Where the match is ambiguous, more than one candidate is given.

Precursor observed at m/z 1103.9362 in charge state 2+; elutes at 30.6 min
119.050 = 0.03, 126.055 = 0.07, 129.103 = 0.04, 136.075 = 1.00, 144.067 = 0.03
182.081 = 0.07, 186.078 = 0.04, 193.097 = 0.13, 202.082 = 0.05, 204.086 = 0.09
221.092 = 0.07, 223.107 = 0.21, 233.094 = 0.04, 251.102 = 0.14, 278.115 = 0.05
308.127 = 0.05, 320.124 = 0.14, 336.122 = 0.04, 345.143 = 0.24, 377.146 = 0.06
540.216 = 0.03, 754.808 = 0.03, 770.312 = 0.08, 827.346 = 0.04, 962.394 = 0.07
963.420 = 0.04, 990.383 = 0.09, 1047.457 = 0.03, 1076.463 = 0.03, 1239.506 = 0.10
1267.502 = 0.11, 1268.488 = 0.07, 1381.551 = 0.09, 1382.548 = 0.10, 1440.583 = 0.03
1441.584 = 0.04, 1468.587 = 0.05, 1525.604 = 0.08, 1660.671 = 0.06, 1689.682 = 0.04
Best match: GYDYDRGYNYNSGYSSYY (near certain)
Modifications: none
Molecular formula: C100H123N23O35
Monoisotopic mass: 2205.8552 Da
Precursor mass error: +1.2 ppm
Cleavages seen: 11 of 17
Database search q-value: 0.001
From protein: Keratin-associated protein 19-2-like isoform X1 (LOC103514844, A0A1S4EIP7)
Protein positions: 219-236
Species: Diaphorina citri
Neutral mass: 2205.858 Da
Explained peaks:
119.050 = 0.03 [unknown], 126.055 = 0.07 [unknown], 129.103 = 0.04 [unknown], 136.075 = 1.00 [Imm-Y], 144.067 = 0.03 [unknown]
182.081 = 0.07 [y1], 186.078 = 0.04 [unknown], 193.097 = 0.13 [a2], 202.082 = 0.05 [int NS], 204.086 = 0.09 [unknown]
221.092 = 0.07 [b2], 223.107 = 0.21 [int YS-CO], 233.094 = 0.04 [int YS-H2O], 251.102 = 0.14 [int YS], 278.115 = 0.05 [int YN]
308.127 = 0.05 [a3], 320.124 = 0.14 [unknown], 336.122 = 0.04 [b3], 345.143 = 0.24 [y2], 377.146 = 0.06 [unknown]
540.216 = 0.03 [unknown], 754.808 = 0.03 [unknown], 770.312 = 0.08 [b6], 827.346 = 0.04 [b7], 962.394 = 0.07 [unknown]
963.420 = 0.04 [unknown], 990.383 = 0.09 [b8], 1047.457 = 0.03 [unknown], 1076.463 = 0.03 [unknown], 1239.506 = 0.10 [a10]
1267.502 = 0.11 [b10], 1268.488 = 0.07 [unknown], 1381.551 = 0.09 [b11], 1382.548 = 0.10 [b11+i], 1440.583 = 0.03 [a12]
1441.584 = 0.04 [a12+i], 1468.587 = 0.05 [b12], 1525.604 = 0.08 [b13], 1660.671 = 0.06 [unknown], 1689.682 = 0.04 [unknown]

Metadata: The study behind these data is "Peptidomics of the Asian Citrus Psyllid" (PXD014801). The sample was prepared from Diaphorina citri. Protease treatment was omitted before the peptides were measured. Mass spectrometer used: Orbitrap Fusion Lumos.